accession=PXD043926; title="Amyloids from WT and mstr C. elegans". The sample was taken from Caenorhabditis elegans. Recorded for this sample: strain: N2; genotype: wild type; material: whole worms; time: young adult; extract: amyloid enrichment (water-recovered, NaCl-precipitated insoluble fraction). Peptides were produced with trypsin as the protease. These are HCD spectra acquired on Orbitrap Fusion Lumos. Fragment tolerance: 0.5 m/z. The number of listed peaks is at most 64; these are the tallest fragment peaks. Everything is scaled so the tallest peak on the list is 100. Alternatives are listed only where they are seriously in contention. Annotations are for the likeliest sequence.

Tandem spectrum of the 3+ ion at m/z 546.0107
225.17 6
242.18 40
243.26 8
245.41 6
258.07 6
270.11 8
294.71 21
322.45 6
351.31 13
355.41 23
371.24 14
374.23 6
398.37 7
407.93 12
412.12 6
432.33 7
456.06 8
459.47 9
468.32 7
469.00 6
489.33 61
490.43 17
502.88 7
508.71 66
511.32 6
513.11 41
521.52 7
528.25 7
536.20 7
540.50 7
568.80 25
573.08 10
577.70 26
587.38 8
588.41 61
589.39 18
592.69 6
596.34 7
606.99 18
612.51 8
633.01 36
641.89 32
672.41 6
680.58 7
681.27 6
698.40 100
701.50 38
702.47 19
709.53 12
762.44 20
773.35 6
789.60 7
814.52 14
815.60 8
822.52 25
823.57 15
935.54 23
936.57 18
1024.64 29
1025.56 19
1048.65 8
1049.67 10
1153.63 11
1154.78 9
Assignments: b2-NH3 at 225.17 | b2 at 242.18 | y5++ at 294.71 | y6++ at 351.31 | b6++ or b3 at 355.41 | y7++ at 407.93 | y3 at 432.33 | b8-H2O++ at 459.47 | b8++ at 468.32 | y4 at 489.33 | y4 13C at 490.43 | y13+++ at 508.71 | y9++ at 513.11 | y10++ at 577.70 | y5 at 588.41 | y5 13C at 589.39 | b5 at 612.51 | y12++ at 698.40 | y6 at 701.50 | y6 13C at 702.47 | b6 at 709.53 | y13++ at 762.44 | y7 at 814.52 | y7 13C at 815.60 | b7 at 822.52 | b7 13C at 823.57 | b8 at 935.54 | y9 at 1024.64 | y9 13C at 1025.56 | b9 at 1048.65 | y10 at 1153.63 | y10 13C at 1154.78
Candidates, best first:
- IKLQEPLLLVGKER: 99%
Calculated mass: 1635.0083 Da; Error: +1.2 ppm; Bonds covered: 10 of 13; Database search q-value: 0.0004; Source protein: Small ribosomal subunit protein uS9 (rps-16, Q22054); Organism: Caenorhabditis elegans; Precursor neutral mass: 1635.010 Da; Order not shown by the fragments: L3-Q4, K12-R14